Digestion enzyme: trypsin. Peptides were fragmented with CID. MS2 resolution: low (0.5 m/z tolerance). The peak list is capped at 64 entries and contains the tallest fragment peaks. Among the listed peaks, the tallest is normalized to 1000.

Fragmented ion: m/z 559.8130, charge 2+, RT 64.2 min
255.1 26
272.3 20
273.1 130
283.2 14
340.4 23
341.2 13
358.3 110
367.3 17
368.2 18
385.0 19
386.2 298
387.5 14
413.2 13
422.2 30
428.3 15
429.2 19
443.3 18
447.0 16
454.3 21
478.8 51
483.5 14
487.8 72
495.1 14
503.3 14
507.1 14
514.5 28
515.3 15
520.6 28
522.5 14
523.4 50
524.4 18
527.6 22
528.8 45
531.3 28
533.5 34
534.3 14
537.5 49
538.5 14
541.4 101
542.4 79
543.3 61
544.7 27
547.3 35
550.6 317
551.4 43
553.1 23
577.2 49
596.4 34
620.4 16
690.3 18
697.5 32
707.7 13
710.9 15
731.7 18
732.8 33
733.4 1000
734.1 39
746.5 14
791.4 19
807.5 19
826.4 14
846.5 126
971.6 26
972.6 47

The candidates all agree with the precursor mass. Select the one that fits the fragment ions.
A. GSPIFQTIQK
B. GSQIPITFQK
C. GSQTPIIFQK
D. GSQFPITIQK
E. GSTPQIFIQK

GSQIPITFQK, choice B. Count of matched b and y ions: 4 for A, 13 for B, 7 for C, 6 for D and 4 for E.

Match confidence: 0.99
Annotated peaks: 733.4 (y6); 550.6 (precursor-H2O 2+); 386.2 (b4); 273.1 (b3); 846.5 (y7); 358.3 (a4 or y6-H2O 2+); 487.8 (y8 2+); 523.4 (y4); 972.6 (b9); 596.4 (b6); 697.5 (b7); 422.2 (y3); 255.1 (b3-H2O); 524.4 (y4 13C)